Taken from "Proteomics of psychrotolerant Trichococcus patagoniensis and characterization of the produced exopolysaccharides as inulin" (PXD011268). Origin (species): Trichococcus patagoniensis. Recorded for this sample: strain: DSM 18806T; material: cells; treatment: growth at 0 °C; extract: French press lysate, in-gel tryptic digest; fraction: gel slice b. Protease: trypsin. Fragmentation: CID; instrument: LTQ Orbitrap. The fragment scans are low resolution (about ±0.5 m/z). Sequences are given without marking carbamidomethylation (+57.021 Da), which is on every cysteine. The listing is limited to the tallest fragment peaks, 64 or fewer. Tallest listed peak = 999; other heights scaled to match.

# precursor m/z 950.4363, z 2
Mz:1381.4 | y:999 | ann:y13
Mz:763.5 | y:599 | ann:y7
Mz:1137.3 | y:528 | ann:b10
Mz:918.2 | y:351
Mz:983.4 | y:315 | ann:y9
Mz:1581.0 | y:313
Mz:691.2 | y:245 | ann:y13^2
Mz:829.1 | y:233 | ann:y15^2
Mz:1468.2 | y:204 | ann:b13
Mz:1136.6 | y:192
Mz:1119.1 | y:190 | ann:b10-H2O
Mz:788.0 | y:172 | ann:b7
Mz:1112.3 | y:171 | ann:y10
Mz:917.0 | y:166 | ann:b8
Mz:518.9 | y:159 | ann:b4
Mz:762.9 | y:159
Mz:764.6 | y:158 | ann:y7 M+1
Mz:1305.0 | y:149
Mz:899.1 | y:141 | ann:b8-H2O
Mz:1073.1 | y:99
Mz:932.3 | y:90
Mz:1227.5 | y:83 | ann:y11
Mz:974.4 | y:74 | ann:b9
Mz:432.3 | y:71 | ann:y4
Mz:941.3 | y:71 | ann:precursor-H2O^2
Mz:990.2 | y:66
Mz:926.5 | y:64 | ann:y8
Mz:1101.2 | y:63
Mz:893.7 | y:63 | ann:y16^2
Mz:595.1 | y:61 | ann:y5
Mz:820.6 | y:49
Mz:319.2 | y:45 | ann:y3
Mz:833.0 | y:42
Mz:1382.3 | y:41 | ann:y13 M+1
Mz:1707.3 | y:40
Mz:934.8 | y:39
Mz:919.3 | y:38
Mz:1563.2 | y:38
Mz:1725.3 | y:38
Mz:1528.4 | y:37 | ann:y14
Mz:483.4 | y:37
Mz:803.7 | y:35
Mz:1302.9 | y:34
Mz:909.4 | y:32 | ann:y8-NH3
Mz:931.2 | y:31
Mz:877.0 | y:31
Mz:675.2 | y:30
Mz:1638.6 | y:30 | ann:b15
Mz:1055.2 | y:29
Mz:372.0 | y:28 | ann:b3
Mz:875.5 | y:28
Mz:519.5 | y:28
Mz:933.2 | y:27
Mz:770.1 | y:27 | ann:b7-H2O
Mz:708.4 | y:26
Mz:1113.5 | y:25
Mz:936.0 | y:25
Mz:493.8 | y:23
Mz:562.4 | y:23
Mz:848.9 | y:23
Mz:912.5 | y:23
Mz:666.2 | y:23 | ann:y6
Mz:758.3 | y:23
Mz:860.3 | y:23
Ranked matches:
1) LEEM[+15.9949]PGDEGYPAYLGSR | 99%
Monoisotopic mass: 1898.8356 Da
Share of listed intensity explained: 69%
Bonds covered: 14 of 16
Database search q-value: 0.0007
Protein: V-type ATP synthase alpha chain (atpA, A0A2T5IRF4)
Position in protein: 345-361
Measured neutral mass: 1898.858 Da
Stretches of unproven order: P5-G6, S16-R17